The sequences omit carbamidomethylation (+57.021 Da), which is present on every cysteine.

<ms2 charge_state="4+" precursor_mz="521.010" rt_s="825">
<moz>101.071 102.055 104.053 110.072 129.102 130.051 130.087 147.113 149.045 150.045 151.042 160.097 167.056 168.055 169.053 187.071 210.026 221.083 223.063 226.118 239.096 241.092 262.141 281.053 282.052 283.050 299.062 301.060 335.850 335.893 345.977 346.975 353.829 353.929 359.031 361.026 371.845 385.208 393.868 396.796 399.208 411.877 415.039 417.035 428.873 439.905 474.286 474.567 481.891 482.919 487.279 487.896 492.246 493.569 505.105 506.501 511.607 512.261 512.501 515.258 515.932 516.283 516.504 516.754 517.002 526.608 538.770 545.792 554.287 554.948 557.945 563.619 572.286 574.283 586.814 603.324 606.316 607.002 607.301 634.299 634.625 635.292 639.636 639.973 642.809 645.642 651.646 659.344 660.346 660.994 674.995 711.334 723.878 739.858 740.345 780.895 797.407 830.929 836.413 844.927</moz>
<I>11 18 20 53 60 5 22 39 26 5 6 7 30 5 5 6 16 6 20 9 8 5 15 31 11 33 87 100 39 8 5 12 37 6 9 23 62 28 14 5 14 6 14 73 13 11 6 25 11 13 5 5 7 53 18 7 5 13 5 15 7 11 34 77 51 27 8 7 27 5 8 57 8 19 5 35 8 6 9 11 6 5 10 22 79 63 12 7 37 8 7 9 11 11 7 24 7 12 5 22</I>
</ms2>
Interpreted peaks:
147.11,y(1)
262.14,y(2)
635.29,y(5)
574.28,y(9)(2+)
642.81,y(10)(2+)
428.87,y(10)(3+)
711.33,y(11)(2+)
474.57,y(11)(3+)
739.86,y(12)(2+)
493.57,y(12)(3+)
474.29,b(4)
603.32,b(5)
660.35,b(6)
797.41,b(7)
399.21,b(7)(2+)
545.79,b(9)(2+)
659.34,b(11)(2+)
439.91,b(11)(3+)
723.88,b(12)(2+)
482.92,b(12)(3+)
780.90,b(13)(2+)
844.93,b(14)(2+)
563.62,b(14)(3+)
607.30,b(15)(3+)
645.64,b(16)(3+)
129.10,y(1)-H2O
130.09,y(1)-NH3
634.30,y(10)-NH3(2+)
586.81,b(10)-NH3(2+)
836.41,b(14)-NH3(2+)
516.50,parent-H2O(4+)
516.75,parent-NH3(4+)
187.07,internal-GE
101.07,imm. Q
102.06,imm. E
104.05,imm. M
110.07,imm. H
517.00,parent-NH3(4+) M+1
First choice: RFLGEGHHRVQENQMDK
Match confidence: near certain, 99%
Competing matches: n/a
Modified residues: none
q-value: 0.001
Taxon: Homo sapiens
Observed mass: 2080.011 Da

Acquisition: The sample analysed here came from Homo sapiens. Sample details: genotype: CPE knockout. The spectra come from peptides that were not subjected to protease digestion. The instrument was Orbitrap Exploris 480.